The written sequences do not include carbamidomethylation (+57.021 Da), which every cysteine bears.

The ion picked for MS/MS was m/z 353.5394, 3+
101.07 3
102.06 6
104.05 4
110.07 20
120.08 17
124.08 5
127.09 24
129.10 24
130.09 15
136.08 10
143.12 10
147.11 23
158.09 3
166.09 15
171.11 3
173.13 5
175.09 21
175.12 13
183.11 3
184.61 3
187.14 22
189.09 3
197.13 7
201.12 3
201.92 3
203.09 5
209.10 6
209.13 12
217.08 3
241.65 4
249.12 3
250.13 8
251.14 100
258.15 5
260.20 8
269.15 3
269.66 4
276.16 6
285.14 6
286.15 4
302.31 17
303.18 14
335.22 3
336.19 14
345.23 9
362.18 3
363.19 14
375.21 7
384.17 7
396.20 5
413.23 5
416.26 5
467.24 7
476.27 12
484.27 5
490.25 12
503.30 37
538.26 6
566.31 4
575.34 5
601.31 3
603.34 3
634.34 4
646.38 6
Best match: KFHAVLSEK (firm)
Chemical formula: C49H79N13O13 | Calculated monoisotopic mass: 1057.5920 Da | Mass error: +4.1 ppm | Intensity explained: 28% | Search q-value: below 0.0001 | Source protein: UDP-glucose ceramide glucosyltransferase-like 1 (UGGT2, A0AAA9RVW3) | Position in protein: 195-203 | Organism: Bos taurus | Measured neutral mass: 1057.596 Da | Residues whose order the peaks leave open: K1-H3
Peak assignments: 102.06 (immonium E), 110.07 (immonium H), 120.08 (immonium F), 129.10 (y1-H2O), 130.09 (y1-NH3), 147.11 (y1), 258.15 (y2-H2O), 276.16 (y2), 363.19 (y3), 396.20 (b3-NH3), 413.23 (b3), 467.24 (b4-NH3), 476.27 (y4), 484.27 (b4), 566.31 (b5-NH3), 575.34 (y5), 646.38 (y6)

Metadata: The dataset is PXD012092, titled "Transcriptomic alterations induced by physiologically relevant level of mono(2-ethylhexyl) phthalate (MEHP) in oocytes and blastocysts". The sample comes from Bos taurus. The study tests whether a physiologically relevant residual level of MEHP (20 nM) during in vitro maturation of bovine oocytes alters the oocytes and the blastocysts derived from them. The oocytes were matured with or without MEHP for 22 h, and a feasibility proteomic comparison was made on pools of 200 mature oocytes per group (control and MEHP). The sample: material: in vitro matured oocytes (pool of 200). The protein sample was treated with trypsin for digestion. These spectra were measured on Q Exactive.